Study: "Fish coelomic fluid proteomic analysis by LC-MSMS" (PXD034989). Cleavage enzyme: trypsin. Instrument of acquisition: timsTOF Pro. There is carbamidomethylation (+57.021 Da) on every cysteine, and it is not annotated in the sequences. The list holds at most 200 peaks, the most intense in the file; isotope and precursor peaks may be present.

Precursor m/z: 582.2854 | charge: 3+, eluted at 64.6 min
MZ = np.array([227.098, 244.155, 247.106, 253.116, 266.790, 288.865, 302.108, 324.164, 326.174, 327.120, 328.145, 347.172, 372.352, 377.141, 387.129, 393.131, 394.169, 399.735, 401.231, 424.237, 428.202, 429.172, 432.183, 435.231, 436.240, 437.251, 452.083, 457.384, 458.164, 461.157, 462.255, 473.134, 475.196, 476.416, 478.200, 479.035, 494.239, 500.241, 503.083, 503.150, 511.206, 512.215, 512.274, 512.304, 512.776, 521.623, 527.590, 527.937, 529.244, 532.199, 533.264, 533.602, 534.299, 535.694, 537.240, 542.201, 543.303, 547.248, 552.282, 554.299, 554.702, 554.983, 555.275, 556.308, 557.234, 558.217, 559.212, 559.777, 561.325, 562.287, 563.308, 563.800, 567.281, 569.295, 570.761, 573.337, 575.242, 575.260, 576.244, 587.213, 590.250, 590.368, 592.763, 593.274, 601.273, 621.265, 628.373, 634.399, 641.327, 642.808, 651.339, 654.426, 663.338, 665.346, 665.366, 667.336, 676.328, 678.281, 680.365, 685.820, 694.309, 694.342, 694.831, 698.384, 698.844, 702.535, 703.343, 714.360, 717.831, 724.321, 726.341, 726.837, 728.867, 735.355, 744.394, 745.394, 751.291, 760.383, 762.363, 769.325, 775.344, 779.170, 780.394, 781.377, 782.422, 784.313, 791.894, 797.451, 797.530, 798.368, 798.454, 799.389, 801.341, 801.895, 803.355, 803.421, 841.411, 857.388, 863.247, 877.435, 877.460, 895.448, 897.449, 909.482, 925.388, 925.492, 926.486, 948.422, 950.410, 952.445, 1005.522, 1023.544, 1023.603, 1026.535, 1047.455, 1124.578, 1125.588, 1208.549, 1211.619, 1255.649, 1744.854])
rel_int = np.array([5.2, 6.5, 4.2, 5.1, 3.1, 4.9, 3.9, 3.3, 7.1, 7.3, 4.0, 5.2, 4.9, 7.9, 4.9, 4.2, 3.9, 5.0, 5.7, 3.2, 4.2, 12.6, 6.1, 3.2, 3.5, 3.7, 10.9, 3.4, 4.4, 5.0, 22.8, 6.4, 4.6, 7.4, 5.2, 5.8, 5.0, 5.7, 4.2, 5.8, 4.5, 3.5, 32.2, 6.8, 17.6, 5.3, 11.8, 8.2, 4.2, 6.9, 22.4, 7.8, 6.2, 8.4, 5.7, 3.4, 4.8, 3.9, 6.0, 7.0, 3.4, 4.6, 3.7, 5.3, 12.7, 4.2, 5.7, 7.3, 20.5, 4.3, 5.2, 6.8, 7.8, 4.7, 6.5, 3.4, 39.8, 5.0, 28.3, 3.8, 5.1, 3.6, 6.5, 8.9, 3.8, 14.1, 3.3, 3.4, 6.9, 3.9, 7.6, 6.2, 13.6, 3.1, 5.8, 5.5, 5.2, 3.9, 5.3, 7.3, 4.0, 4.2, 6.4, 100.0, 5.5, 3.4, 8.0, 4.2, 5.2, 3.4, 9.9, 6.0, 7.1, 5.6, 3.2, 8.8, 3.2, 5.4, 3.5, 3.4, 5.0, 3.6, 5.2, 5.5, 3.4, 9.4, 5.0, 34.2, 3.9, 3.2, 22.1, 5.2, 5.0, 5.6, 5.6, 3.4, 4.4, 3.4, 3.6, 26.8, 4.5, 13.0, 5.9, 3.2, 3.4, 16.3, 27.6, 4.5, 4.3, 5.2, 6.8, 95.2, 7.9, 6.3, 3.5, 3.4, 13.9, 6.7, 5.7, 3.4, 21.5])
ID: FPNDFTPEVHVSLDK (confident)
Modified residues: none; Elemental formula: C80H117N19O25; Intensity explained: 43%; Precursor neutral mass: 1743.834 Da; Order not fixed by the main ion series: P2-F5, L13-K15
Fragment assignments:
462.255 y4
561.325 y5
698.384 y6
797.451 y7
926.486 y8
1023.544 y9
512.274 y9(2+)
1124.578 y10
799.389 y14(2+)
533.264 y14(3+)
621.265 b5
948.422 b8
592.763 b10(2+)
685.820 b12(2+)
543.303 y5-H2O
680.365 y6-H2O
1005.522 y9-H2O
801.341 b7-H2O
593.274 a5
1744.854 p
324.164 int. HVS
377.141 int. NDF
437.251 int. HVSL
575.242 int. PNDFT
512.776 y9(2+) 13C
533.602 y14(3+) 13C
576.244 int. PNDFT 13C
798.454 y7 13C